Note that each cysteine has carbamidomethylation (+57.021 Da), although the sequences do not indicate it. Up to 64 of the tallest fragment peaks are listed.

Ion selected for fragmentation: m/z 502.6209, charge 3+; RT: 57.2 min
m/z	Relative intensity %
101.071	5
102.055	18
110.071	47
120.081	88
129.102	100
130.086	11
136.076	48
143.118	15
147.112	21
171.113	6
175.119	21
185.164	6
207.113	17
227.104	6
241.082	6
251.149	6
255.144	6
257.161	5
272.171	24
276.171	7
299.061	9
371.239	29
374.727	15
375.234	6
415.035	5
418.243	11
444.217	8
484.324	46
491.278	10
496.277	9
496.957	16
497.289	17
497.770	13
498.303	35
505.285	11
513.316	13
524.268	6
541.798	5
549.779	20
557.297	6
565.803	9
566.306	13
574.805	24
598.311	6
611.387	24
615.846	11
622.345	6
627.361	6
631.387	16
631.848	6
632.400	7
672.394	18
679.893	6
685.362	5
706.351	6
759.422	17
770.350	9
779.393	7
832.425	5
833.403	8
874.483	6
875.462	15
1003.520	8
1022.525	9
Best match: FKVKEGDAFLVPR
Match confidence: very strong, 99%
Close rivals: n/a
PTMs: none
Calculated mass: 1504.8402 Da
Bond coverage: 10 of 12
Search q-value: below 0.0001
Residues whose order the peaks leave open: G6-A8
Peak identities: E immonium at 102.055; F immonium at 120.081; y1 at 175.119; y2-NH3 at 255.144; y2 at 272.171; b2 at 276.171; y3 at 371.239; b3 at 375.234; y4 at 484.324; y10++ at 566.306; y11++ at 615.846; y5 at 631.387; y12++ at 679.893; y8 at 874.483; b8 at 875.462; y9 at 1003.520; b9 at 1022.525

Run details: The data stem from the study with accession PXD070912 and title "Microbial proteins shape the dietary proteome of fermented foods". Sample details: material: tempeh; extract: SDS lysate, S-Trap tryptic peptides. Digest: trypsin. Fragmentation: HCD; instrument: Orbitrap Exploris 480.